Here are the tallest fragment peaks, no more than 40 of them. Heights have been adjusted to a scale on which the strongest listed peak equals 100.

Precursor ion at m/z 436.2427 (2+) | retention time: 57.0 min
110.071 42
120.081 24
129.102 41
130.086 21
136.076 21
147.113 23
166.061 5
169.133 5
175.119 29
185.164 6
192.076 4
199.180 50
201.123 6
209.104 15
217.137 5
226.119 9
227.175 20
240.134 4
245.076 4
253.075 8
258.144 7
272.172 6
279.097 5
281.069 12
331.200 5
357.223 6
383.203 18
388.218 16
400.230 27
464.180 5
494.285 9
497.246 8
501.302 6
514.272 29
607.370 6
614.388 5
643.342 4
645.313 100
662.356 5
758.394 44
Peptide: ILMNPQR 99%
Mods: none
Chemical formula: C37H66N12O10S
Bond coverage: 5 of 6
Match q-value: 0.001
Source protein: Elongation factor G, mitochondrial (Gfm1, Q8K0D5)
Location: 341-347
Protein's organism: Mus musculus
Peak annotations: 175.119 [y1], 199.180 [a2], 226.119 [int(PQ)], 227.175 [b2], 383.203 [y3-NH3], 400.230 [y3], 497.246 [y4-NH3], 514.272 [y4], 645.313 [y5], 758.394 [y6]

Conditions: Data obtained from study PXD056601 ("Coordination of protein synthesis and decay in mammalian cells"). The sample analysed here came from Mus musculus. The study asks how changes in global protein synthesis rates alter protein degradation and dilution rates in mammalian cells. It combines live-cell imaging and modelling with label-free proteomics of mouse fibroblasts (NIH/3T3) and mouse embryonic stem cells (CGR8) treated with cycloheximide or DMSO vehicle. The protease here was trypsin. Fragmentation by HCD; spectra measured on Orbitrap Exploris 480.